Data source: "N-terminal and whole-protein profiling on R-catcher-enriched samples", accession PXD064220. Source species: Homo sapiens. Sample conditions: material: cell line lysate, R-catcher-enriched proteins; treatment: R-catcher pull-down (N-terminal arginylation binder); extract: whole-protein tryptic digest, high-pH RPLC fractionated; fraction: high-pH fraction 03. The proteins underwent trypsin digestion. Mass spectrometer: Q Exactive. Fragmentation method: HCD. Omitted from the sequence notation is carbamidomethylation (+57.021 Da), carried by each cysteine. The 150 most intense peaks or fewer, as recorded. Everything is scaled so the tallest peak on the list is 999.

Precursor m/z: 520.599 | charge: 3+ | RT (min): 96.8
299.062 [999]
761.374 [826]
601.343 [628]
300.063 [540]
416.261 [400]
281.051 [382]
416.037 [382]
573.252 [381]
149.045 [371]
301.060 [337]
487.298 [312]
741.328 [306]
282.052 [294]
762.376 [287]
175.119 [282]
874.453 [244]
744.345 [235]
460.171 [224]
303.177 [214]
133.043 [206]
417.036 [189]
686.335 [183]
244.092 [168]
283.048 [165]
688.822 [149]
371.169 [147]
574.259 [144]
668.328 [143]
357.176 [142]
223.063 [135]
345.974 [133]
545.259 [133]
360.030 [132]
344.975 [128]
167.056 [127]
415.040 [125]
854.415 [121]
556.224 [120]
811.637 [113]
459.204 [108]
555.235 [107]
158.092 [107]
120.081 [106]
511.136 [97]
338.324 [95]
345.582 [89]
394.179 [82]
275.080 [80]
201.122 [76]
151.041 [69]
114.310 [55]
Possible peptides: {"LSENEIICNALQR": "very high"}
Mods: only the fixed ones | Molecular formula: C64H110N20O23S | Calculated monoisotopic mass: 1558.7773 Da | Share of listed intensity explained: 48% | Backbone bonds with an ion: 9 of 12 | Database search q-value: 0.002 | Source protein: Calcium-binding and coiled-coil domain-containing protein 2 (CALCOCO2, Q13137) | Residues: 314-326 | Taxon: Homo sapiens | Precursor neutral mass: 1558.775 Da | Residues the ladder does not order: L1-S2, E3-E5
Interpreted peaks:
133.043  imm. C(cam)
158.092  y1-NH3
175.119  y1
201.122  b2
244.092  internal EN
275.080  internal CN
303.177  y2
357.176  internal NEI
416.261  y3
459.204  internal ICNA
487.298  y4
545.259  a5
555.235  b5-H2O
556.224  b5-NH3
573.252  b5
574.259  b5 isotope
601.343  y5
668.328  b6-H2O
686.335  b6
744.345  y6-NH3
761.374  y6
762.376  y6 isotope
874.453  y7